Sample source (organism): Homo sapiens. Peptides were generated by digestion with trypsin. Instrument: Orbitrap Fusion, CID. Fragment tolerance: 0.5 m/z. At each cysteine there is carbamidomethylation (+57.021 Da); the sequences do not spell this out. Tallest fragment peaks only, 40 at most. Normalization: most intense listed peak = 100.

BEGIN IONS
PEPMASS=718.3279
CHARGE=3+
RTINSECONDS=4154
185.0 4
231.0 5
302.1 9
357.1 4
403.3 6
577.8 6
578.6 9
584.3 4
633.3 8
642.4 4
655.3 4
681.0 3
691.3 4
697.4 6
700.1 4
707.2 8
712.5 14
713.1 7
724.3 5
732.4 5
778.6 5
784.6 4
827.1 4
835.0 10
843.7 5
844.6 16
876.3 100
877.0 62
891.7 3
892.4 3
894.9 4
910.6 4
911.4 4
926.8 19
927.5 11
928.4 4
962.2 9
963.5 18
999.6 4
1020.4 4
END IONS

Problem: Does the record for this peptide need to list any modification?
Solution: Yes. On the peptide: oxidation on M11.

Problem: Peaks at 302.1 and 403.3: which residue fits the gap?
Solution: With a residue mass of 101.0, threonine (T) matches the gap of 101.2.

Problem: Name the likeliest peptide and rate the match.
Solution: DDATPVRDEPM[Oxidation]DAESITFK (prob. 0.99)

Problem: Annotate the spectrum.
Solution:
y6 724.3
y8 910.6
y10++ 577.8
y11++ 642.4
y12++ 700.1
y15++ 876.3
y16++ 926.8
y17++ 962.2
b2 231.0
b3 302.1
b4 403.3
b9 999.6
y8-H2O 892.4
y11-H2O++ 633.3
y6-NH3 or b13-NH3++ 707.2
precursor-H2O+++ 712.5

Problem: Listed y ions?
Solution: y6, y8, y10, y11, y12, y15, y16 and y17.

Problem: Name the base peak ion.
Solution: The ion observed at m/z 876.3 is y15++. It represents the last 15 residues (PVRDEPMDAESITFK), charge 2+.